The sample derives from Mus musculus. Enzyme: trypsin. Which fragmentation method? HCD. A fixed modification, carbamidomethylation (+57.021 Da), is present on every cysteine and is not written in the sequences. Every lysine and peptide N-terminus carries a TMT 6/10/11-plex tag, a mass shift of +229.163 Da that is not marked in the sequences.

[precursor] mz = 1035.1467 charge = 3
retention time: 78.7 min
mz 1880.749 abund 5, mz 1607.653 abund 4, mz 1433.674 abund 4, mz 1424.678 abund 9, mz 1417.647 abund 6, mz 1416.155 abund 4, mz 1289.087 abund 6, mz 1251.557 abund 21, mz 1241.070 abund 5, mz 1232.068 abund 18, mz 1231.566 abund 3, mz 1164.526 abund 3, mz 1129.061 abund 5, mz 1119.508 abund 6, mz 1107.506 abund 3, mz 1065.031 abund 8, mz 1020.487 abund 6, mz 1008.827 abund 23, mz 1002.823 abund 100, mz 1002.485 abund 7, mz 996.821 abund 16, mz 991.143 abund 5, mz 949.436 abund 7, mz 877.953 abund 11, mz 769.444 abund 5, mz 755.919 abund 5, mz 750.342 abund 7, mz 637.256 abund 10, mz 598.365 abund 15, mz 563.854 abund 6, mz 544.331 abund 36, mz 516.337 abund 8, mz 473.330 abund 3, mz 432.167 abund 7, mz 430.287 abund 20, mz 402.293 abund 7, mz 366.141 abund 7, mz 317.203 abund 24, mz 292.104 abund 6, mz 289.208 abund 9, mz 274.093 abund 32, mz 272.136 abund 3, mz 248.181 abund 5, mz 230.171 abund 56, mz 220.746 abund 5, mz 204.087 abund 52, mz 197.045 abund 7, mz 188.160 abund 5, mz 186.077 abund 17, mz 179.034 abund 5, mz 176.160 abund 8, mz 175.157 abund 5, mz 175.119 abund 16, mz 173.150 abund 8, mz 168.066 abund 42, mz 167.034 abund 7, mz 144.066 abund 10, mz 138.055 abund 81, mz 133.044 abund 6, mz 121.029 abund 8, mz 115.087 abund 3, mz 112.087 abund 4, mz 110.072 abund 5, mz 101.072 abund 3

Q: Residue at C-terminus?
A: Arginine (R)

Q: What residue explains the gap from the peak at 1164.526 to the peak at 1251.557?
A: Gap of 87.031 observed, consistent with residue mass 87.032 for serine (S).

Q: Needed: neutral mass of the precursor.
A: 3102.418 Da, i.e. (m/z − 1.00728) × 3.

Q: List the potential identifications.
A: SLNPQKS(ph)GEEEDSGSAAQLGMCNR
Estimated probability: 99%
Next best: none

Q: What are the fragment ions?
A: 230.17 intact tag | 544.33 b3+ | 317.20 b1+ | 1251.56 y12+ | 430.29 b2+ | 175.12 y1+ | 598.37 b7-H3PO4++ | 877.95 b12-H3PO4++ | 637.26 y5+ | 289.21 a1+ | 516.34 a3+ | 432.17 y3-NH3+ | 750.34 y6+ | 1002.49 precursor-H3PO4+++ | 402.29 a2+ | 949.44 y8+ | 563.85 b6++ | 133.04 imm(C(cam)) | 769.44 b5+ | 755.92 b10-H3PO4++ | 112.09 imm(R-NH3) | 1607.65 y15-NH3+ | 272.14 y2-NH3+ | 1107.51 y10+ | 1164.53 y11+ | 1231.57 y21-H3PO4++ | 101.07 imm(Q)

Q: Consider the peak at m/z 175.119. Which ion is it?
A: The peak at m/z 175.119 is y1+: the last residue (R), charge 1+.

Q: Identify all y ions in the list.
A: y1, y5, y6, y8, y10, y11 and y12.

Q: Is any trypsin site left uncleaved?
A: Missed cleavage count: 1; located after K6.